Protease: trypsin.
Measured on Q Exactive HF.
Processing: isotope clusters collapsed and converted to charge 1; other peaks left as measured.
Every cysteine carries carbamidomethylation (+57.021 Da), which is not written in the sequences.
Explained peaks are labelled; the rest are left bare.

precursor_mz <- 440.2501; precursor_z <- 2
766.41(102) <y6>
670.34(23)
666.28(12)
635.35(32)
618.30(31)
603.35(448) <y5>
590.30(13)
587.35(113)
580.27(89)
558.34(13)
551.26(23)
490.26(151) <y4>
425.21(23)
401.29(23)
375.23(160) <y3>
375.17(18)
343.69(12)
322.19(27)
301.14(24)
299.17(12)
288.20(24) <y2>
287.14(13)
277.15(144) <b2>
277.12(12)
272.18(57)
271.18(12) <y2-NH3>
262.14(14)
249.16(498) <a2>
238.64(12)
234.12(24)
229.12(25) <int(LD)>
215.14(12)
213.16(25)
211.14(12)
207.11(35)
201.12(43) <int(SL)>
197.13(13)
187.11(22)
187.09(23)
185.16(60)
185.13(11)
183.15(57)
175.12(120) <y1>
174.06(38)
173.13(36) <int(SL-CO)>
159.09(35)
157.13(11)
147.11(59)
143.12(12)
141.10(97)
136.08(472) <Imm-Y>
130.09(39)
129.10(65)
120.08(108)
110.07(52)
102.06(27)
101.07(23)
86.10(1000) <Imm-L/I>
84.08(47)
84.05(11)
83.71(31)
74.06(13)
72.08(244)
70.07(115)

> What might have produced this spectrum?
LYLDSLR - 0.99

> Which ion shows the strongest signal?
At m/z 86.10: Imm-L/I, corresponding to the immonium ion of leucine or isoleucine.

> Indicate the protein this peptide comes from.
Mannose-1-phosphate guanylyltransferase 1 (CYT1, O22287), residues 232 to 238 (not unique: other genes encoding it, 2).